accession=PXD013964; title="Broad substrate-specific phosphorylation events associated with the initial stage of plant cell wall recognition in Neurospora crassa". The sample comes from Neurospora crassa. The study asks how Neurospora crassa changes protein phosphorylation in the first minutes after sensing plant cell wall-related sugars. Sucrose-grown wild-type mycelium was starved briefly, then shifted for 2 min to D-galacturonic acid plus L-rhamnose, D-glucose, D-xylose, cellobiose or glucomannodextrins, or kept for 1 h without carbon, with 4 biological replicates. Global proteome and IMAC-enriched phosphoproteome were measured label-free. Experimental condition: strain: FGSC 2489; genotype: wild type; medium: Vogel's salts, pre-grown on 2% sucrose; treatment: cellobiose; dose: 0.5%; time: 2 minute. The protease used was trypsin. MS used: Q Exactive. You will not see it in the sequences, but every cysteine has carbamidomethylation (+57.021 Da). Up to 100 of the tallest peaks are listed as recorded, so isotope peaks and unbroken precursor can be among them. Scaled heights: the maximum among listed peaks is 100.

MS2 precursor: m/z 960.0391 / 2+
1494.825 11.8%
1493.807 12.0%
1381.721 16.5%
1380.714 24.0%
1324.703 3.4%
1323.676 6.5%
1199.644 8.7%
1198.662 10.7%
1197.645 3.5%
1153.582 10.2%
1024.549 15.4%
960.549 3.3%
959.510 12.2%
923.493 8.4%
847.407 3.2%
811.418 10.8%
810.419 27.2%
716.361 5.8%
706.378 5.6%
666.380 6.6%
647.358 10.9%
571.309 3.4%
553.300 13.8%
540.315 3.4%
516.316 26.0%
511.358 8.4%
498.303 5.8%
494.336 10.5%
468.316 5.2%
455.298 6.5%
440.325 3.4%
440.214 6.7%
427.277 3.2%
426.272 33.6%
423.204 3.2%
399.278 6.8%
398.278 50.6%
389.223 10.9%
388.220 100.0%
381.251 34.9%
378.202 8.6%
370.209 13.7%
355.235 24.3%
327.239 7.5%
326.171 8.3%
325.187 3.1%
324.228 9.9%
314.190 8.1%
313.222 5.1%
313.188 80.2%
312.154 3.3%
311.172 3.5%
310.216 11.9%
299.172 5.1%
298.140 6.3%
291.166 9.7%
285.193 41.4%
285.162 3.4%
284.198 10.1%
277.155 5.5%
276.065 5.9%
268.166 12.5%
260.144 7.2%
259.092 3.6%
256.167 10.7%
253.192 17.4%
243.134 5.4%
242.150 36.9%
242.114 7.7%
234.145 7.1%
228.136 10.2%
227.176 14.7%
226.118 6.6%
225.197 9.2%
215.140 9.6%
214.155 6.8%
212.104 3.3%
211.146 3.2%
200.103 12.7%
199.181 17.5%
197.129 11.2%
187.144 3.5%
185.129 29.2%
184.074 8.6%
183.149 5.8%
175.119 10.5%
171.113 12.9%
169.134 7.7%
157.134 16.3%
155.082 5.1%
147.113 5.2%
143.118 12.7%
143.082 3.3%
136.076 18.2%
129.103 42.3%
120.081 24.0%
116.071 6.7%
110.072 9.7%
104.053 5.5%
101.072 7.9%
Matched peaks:
imm(M): 104.053
y1-H2O: 129.103
imm(Y): 136.076
y1: 147.113
a2: 157.134
b2: 185.129
AAG internal: 200.103
LGG internal: 228.136
y2: 234.145
PGS internal: 242.114
AGI internal: 242.150
b3: 256.167
GIL internal: 284.198
a4: 285.193
y3: 291.166
b4: 313.188
b4 13C: 314.190
AGIL internal: 355.235
y4-H2O: 370.209
TIY internal: 378.202
y4: 388.220
y4 13C: 389.223
a5: 398.278
a5 13C: 399.278
YMK internal: 423.204
b5: 426.272
b5 13C: 427.277
y5-H2O: 498.303
y5: 516.316
y6: 647.358
y7: 810.419
y7 13C: 811.418
y8: 923.493
y9: 1024.549
y10: 1153.582
y13: 1380.714
y13 13C: 1381.721
y14: 1493.807
Candidate: LAAGILGGLETIYMKPGSK 0.99
Precursor mass error: +2.0 ppm; Explained intensity: 61%; Cleavages seen: 15 of 18